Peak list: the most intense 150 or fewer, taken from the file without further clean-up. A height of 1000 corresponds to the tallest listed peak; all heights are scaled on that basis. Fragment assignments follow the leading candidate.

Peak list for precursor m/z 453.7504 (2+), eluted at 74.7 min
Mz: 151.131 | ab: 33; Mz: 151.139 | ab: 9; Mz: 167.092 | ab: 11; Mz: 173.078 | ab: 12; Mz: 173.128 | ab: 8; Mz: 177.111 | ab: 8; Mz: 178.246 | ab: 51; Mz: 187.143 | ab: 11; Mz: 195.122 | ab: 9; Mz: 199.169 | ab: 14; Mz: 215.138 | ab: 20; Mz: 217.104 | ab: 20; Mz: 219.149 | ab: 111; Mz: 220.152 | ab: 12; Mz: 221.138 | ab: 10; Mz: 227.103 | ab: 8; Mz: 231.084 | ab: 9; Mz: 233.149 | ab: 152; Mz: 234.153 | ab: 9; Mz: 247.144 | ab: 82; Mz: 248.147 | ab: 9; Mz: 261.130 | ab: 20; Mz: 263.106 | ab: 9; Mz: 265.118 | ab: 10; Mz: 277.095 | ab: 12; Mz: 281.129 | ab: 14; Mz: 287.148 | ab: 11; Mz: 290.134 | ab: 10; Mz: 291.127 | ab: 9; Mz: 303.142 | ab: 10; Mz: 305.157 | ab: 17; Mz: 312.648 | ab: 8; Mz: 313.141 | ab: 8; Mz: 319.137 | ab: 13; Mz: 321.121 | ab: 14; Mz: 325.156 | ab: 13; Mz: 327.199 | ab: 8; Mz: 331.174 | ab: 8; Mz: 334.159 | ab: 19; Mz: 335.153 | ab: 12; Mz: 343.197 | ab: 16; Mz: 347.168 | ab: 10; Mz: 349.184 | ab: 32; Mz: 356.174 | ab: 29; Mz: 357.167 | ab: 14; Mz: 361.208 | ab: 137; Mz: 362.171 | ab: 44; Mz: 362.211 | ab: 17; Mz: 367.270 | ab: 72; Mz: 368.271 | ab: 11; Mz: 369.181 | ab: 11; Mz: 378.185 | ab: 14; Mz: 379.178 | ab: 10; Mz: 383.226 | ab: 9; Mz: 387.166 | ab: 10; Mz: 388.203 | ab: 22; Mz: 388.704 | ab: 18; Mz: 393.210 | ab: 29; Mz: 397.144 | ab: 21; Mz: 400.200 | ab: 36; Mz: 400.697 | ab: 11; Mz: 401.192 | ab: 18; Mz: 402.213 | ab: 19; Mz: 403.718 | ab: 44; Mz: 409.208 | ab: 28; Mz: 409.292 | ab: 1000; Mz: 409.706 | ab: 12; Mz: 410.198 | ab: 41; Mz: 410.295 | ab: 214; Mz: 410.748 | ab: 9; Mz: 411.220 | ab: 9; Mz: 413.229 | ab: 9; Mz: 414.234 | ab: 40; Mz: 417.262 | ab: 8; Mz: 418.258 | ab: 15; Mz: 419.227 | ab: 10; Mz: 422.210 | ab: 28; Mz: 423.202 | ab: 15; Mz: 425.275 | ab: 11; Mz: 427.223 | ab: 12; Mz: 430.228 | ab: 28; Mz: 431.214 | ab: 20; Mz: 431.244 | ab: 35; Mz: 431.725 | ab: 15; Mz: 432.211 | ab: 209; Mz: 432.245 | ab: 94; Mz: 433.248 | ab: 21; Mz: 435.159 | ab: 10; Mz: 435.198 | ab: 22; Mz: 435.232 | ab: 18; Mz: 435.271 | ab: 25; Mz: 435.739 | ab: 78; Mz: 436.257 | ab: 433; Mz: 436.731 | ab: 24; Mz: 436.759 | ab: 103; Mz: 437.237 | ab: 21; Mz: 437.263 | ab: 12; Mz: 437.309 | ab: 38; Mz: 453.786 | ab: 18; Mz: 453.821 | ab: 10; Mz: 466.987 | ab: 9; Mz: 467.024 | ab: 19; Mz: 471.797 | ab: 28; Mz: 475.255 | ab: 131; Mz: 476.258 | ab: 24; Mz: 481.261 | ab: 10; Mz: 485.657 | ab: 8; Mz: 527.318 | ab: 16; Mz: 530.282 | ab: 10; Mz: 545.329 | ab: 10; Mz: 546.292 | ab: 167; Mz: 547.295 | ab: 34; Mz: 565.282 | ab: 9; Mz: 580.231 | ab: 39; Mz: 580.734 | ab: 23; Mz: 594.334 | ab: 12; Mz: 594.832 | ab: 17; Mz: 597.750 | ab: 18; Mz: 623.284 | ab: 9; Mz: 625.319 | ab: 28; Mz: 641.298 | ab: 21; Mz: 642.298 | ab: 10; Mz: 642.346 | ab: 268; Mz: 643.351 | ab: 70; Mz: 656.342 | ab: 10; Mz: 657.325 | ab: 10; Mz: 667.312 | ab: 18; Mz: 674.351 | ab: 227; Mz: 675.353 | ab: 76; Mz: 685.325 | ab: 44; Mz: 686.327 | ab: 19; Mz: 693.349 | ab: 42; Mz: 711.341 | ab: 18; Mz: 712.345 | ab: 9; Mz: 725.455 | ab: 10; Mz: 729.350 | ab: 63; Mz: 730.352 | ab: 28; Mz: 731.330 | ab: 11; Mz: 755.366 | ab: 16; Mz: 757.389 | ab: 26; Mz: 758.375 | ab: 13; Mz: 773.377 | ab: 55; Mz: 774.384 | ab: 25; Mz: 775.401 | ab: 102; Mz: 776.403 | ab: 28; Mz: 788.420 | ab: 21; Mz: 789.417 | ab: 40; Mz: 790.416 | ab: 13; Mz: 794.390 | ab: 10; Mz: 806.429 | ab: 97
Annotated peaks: 233.149 = y(2); 361.208 = y(3); 432.245 = y(4); 545.329 = y(5); 247.144 = b(2); 362.171 = b(3); 475.255 = b(4); 546.292 = b(5); 674.351 = b(6); 775.401 = b(7); 215.138 = y(2)-H2O; 343.197 = y(3)-H2O; 414.234 = y(4)-H2O; 527.318 = y(5)-H2O; 642.346 = y(6)-H2O; 789.417 = y(7)-H2O; 656.342 = b(6)-H2O; 657.325 = b(6)-NH3; 757.389 = b(7)-H2O; 758.375 = b(7)-NH3; 219.149 = a(2); 220.152 = a(2) 13C; 234.153 = y(2) 13C; 248.147 = b(2) 13C; 362.211 = y(3) 13C; 433.248 = y(4) 13C; 476.258 = b(4) 13C; 547.295 = b(5) 13C; 643.351 = y(6)-H2O 13C; 675.353 = b(6) 13C; 776.403 = b(7) 13C; 790.416 = y(7)-H2O 13C
Top candidate: VFDLAQTL, 99%
Molecular formula: C42H67N9O13
Mass error: +0.5 ppm
Cleavages seen: 6 of 7
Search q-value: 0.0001
Source protein: Guanine nucleotide exchange factor VAV3 (VAV3, Q9UKW4)
Residues: 30-37
Protein's organism: Homo sapiens
Measured neutral mass: 905.486 Da
Order not fixed by the main ion series: V1-F2

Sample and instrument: This sample is of Homo sapiens origin. Experimental condition: material: CD34-enriched hematopoietic progenitor cells from mobilized blood; clinical group: benign (no hematological malignancy); extract: HLA class I peptides (W6/32 immunoaffinity); method: nano-LC-MS/MS, Orbitrap Fusion Lumos, CID, positive. A protease was not used on the sample before the peptides were measured. The data were collected using CID fragmentation.